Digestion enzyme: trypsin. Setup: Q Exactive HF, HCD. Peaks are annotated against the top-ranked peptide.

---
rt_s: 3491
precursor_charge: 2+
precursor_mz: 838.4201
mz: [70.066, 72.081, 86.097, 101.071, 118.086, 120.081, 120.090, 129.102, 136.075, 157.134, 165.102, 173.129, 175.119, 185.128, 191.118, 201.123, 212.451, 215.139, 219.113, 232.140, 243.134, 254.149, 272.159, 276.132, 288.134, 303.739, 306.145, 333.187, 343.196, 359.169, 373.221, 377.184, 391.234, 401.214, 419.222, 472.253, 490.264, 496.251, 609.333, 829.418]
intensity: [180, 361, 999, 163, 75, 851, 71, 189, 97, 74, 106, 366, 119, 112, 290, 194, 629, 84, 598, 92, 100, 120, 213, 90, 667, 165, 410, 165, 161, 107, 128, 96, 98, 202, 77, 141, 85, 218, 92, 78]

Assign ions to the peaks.
y1+ = 175.119 | y2+ = 232.140 | y3+ = 333.187 | y4+ = 496.251 | y5+ = 609.333 | y7+ = 829.418 | b2+ = 219.113 | b3+ = 306.145 | b5+ = 490.264 | b3-H2O+ = 288.134 | b4-H2O+ = 401.214 | b5-H2O+ = 472.253 | a2+ = 191.118 | int IA-CO = 157.134 | int SI-CO = 173.129 | int IA = 185.128 | int SI = 201.123 | int LE-CO = 215.139 | int LE = 243.134 | int ASI-H2O = 254.149 | int ASI = 272.159 | int ASIA = 343.196 | immonium L/I = 86.097 | immonium F = 120.081 | immonium Y = 136.075

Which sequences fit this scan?
FASIALEDGYLYTGR
Confidence in the match: confident, 99%
Could also be: none close